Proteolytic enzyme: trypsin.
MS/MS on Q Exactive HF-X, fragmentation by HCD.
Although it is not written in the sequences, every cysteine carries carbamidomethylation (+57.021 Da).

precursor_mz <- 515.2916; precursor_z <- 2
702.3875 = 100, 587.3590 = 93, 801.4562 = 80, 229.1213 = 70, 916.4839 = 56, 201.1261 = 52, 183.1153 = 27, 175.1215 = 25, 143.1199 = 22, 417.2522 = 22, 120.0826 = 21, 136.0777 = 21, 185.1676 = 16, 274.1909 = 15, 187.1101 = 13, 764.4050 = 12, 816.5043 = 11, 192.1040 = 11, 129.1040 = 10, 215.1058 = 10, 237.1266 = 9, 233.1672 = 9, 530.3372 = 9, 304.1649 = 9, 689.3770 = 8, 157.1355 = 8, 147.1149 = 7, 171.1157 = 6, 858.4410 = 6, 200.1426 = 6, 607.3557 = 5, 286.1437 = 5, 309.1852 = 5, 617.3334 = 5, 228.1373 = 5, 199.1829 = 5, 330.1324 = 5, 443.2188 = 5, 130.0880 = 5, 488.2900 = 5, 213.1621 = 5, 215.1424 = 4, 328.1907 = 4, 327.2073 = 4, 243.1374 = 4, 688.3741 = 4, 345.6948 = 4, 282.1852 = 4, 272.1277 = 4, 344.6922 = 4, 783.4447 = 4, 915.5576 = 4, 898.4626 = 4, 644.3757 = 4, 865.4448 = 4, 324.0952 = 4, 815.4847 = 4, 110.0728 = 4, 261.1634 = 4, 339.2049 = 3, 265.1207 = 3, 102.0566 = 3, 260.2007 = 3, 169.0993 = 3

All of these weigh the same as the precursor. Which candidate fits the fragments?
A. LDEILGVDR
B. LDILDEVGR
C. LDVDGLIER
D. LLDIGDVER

Best fit: C

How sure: 99%
Labelled peaks: 702.3875 (y6); 587.3590 (y5); 801.4562 (y7); 229.1213 (b2); 916.4839 (y8); 201.1261 (a2); 175.1215 (y1); 143.1199 (internal GL-28); 417.2522 (y3); 187.1101 (internal DV-28); 215.1058 (internal DV); 530.3372 (y4); 304.1649 (y2); 171.1157 (internal GL); 286.1437 (internal DGL); 330.1324 (internal DVD); 443.2188 (b4); 215.1424 (internal IE-28); 328.1907 (b3); 243.1374 (internal IE); 272.1277 (internal VDG); 783.4447 (y7-18); 102.0566 (immonium E)